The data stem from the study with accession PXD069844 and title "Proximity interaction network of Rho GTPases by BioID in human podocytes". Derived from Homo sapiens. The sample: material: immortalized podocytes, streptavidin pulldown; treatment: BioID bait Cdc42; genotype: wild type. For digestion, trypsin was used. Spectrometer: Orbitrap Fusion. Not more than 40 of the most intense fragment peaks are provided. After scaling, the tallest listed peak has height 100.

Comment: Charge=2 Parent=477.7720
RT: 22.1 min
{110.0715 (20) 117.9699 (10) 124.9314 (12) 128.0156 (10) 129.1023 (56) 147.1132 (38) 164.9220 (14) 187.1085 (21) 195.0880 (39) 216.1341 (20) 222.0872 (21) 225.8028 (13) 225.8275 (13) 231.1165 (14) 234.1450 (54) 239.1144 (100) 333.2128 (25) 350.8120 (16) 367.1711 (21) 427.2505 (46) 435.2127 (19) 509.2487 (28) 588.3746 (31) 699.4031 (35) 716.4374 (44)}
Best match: THQAAIVSK - 99%
Modifications: none | Theoretical neutral mass: 953.5294 Da | Intensity explained: 75% | Cleavages seen: 7 of 8 | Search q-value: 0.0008 | Termini: one end was not made by the enzyme | Residues the ladder does not order: none
Explained peaks:
| m/z | ion |
|---|---|
| 110.0715 | immonium H |
| 129.1023 | y1-H2O |
| 147.1132 | y1 |
| 187.1085 | int(VS) |
| 216.1341 | y2-H2O |
| 234.1450 | y2 |
| 239.1144 | b2 |
| 333.2128 | y3 |
| 367.1711 | b3 |
| 427.2505 | y8++ |
| 509.2487 | b5 |
| 588.3746 | y6 |
| 699.4031 | y7-NH3 |
| 716.4374 | y7 |